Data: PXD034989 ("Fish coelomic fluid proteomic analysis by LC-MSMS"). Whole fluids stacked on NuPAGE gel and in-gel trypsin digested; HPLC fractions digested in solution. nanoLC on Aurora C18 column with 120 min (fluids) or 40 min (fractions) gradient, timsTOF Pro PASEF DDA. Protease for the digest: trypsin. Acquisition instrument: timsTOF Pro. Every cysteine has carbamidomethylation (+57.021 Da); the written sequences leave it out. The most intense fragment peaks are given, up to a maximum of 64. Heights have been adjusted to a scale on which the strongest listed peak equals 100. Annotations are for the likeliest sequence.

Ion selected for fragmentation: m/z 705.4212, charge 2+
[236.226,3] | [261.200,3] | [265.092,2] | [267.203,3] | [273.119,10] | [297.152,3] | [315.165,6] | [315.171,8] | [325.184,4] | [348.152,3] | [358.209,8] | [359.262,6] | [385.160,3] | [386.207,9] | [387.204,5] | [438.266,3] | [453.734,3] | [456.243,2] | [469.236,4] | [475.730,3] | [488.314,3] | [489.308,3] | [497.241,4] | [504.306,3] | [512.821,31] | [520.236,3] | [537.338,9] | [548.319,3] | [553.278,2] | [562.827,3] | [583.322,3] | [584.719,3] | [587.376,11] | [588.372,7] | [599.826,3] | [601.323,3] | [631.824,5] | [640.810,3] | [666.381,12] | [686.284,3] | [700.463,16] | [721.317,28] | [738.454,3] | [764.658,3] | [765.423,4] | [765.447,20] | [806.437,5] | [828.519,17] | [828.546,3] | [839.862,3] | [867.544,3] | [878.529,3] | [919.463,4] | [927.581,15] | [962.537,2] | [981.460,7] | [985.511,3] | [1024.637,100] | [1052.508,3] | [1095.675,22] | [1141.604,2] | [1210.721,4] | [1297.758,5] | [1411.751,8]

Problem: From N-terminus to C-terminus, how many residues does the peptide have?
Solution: It contains 13 residues.

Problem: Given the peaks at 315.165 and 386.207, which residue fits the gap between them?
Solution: Spacing 71.042 -> alanine (A), residue mass 71.037.

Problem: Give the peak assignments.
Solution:
273.119	SNA internal
297.152	b3-18
315.165	b3
325.184	PVQ internal
358.209	a4
359.262	y3
386.207	b4
488.314	y4
504.306	y9-17^2
512.821	y9^2
537.338	PVQIV internal
587.376	y5
666.381	PVQIVE internal
700.463	y6
806.437	b8-17
828.519	y7
927.581	y8
1024.637	y9
1095.675	y10

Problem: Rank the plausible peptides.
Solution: {"ISNAPVQIVEVLK": 0.99}

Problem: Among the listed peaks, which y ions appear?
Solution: y3, y4, y5, y6, y7, y8, y9 and y10.